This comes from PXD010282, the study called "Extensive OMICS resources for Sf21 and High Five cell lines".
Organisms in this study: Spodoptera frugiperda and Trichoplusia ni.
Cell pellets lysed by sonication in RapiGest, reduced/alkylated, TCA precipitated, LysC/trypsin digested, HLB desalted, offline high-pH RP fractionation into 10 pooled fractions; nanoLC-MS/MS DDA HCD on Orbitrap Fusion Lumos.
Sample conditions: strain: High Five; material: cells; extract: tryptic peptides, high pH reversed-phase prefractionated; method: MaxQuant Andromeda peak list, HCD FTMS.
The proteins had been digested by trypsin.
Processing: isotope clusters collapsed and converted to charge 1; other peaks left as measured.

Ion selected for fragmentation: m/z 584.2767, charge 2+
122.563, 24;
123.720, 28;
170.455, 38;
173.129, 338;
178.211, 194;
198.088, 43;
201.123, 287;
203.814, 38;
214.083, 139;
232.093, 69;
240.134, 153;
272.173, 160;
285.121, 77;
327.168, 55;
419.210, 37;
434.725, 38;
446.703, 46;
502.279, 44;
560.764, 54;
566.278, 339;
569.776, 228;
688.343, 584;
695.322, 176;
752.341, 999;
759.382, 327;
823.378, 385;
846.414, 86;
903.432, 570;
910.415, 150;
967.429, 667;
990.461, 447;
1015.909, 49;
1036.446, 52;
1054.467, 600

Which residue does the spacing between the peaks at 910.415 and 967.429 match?
The interval measures 57.014 and matches glycine (G), residue mass 57.021.

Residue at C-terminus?
Arginine (R)

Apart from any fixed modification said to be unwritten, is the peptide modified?
Yes, the peptide is modified: oxidation on M9.

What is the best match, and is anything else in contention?
LSGSAGEFM(ox)PR (secure)

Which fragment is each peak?
752.341 [y6]; 967.429 [y9]; 1054.467 [y10]; 688.343 [y6-CH4SO]; 903.432 [y9-CH4SO]; 823.378 [y7]; 566.278 [y4]; 173.129 [a2]; 759.382 [y7-CH4SO]; 201.123 [b2]; 695.322 [y5]; 272.173 [y2]; 240.134 [b3-H2O]; 910.415 [y8]; 214.083 [int. SGS-H2O]; 846.414 [y8-CH4SO]; 232.093 [int. SGS]; 327.168 [b4-H2O]; 1036.446 [y10-H2O]; 446.703 [y8-H2O(2+)]; 502.279 [y4-CH4SO]; 419.210 [y3]